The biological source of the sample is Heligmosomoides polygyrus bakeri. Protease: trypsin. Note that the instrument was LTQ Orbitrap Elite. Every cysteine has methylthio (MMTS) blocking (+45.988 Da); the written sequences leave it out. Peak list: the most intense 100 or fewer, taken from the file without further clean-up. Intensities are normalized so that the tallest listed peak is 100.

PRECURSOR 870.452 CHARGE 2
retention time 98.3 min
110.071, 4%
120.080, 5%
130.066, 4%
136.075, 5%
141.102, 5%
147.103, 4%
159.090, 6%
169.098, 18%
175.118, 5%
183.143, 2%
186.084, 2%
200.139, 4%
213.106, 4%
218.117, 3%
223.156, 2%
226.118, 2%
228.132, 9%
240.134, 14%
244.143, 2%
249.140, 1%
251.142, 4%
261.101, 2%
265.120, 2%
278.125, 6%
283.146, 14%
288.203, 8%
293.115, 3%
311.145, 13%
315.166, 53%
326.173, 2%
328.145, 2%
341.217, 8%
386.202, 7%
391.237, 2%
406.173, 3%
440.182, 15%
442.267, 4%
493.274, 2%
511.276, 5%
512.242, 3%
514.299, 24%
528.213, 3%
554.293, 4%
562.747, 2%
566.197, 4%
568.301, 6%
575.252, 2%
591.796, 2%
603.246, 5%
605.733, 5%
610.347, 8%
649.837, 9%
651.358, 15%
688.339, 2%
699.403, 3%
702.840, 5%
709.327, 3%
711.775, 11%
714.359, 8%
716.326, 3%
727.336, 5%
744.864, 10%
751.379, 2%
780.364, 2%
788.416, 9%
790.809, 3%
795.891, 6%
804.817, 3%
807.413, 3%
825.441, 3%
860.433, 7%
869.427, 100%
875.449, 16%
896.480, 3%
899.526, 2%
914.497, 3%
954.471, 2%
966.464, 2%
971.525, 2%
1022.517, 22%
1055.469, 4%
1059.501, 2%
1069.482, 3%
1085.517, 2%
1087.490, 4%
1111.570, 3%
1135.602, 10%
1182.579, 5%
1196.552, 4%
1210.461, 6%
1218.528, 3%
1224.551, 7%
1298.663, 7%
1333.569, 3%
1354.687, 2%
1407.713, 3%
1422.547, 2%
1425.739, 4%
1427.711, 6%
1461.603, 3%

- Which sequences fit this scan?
  #1 NLITSVASGAGSAGPAAPAAG (almost certain)

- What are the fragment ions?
  218.117 = y3; 315.166 = y4; 386.202 = y5; 554.293 = y7; 954.471 = y13; 228.132 = b2; 341.217 = b3; 442.267 = b4; 699.403 = b7; 914.497 = b10; 971.525 = b11; 1354.687 = b16; 1425.739 = b17; 751.379 = y10-18; 610.347 = b6-18; 825.441 = b9-18; 896.480 = b10-18; 1111.570 = b13-18; 1407.713 = b17-18; 200.139 = a2; 226.118 = AGP internal; 240.134 = PAA internal

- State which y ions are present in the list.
  y3, y4, y5, y7 and y13.

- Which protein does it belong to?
  Large ribosomal subunit protein P1 (HPBE_LOCUS16805, A0A183G5C8), residues 206 to 226.